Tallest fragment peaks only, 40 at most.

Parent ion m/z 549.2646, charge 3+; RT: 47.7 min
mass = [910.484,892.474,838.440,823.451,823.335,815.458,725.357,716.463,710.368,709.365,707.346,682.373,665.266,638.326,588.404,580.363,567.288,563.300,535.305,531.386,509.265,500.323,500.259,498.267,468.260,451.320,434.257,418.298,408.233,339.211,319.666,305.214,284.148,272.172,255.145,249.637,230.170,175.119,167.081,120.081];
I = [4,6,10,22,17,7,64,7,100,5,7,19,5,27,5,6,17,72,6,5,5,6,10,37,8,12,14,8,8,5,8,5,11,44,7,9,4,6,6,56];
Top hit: [TMTpro]-EEFLSAS[Phospho]PEPR 0.99
Formula: C63[13C]7H110N15[15N]2O26P
Calculated mass: 1644.7721 Da
Cleavages seen: 9 of 10
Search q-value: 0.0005
Source protein: Ankyrin repeat domain-containing protein 6 (ANKRD6, Q9Y2G4)
Location: 322-332
Order not shown by the fragments: P8-E9
Fragment assignments:
Imm-F 120.08
y1 175.12
y4^2 249.64
y2-NH3 255.15
y2 272.17
y5-H3PO4^2 284.15
cleaved tag 305.21
y6-H3PO4^2 319.67
b1 434.26
y4 498.27
a2 535.31
b2 563.30
y5-H3PO4 567.29
y6-H3PO4 638.33
y5 665.27
a3 682.37
b3 710.37
y7-H3PO4 725.36
y7 823.34
b4 823.45
y8-H3PO4 838.44
b5-H2O 892.47
b5 910.48

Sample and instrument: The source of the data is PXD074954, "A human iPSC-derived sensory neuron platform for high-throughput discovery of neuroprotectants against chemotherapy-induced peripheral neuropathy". The sample comes from Homo sapiens. Recorded for this sample: run type: fraction series; extract: Fe-NTA phosphopeptide enrichment; fraction: 19. The digesting enzyme was trypsin. The spectra come from Orbitrap Ascend, and fragmentation was by HCD.